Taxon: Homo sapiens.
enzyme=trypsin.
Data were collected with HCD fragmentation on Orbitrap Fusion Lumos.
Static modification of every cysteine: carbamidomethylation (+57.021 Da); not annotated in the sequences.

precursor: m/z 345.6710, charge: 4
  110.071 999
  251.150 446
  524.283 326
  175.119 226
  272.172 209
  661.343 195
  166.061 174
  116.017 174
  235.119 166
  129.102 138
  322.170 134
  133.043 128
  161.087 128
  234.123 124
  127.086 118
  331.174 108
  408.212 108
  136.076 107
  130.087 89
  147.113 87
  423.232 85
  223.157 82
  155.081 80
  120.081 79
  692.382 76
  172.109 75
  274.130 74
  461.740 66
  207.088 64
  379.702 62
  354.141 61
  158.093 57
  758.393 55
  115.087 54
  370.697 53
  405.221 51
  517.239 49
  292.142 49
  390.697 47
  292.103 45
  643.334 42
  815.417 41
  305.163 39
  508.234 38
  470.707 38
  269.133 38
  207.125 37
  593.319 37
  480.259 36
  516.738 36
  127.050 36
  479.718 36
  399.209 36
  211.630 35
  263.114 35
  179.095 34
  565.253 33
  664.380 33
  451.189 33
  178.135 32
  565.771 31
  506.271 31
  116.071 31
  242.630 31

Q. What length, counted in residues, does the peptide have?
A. Number of residues: 12.

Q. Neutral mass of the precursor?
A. 1378.655 Da, calculated as (m/z − 1.00728) × 4.

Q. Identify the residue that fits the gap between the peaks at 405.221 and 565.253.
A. The gap equals 160.032 and corresponds to cysteine (C) with carbamidomethylation, which has a residue mass of 160.031.

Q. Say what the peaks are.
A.
110.071: immonium H
251.150: b2
524.283: y4
175.119: y1
661.343: y5
235.119: internal-HP
322.170: y5-H2O 2+
133.043: immonium C(cam)
127.086: internal-PG-CO
331.174: y5 2+
408.212: y7 2+
423.232: y3
223.157: a2
155.081: internal-PG
120.081: immonium F
379.702: y6 2+
158.093: y1-NH3
758.393: y6
370.697: y6-H2O 2+
405.221: b4
292.142: internal-HPG
643.334: y5-H2O
815.417: y7
305.163: y2-NH3
207.125: internal-HP-CO
516.738: y9 2+
479.718: y8-NH3 2+
399.209: y7-H2O 2+
565.253: b5
506.271: y4-H2O

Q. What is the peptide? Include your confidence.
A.
  LHPGCGPHTTFR: 99%

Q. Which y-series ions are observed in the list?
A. y1, y3, y4, y5, y6, y7 and y9.

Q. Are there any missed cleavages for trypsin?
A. No missed sites.

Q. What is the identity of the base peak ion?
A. m/z 110.071 is assigned as immonium H, that is, the immonium ion of histidine.

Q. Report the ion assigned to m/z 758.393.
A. The ion y6 gives the peak at m/z 758.393; it corresponds to the last 6 residues (PHTTFR), charge 1+.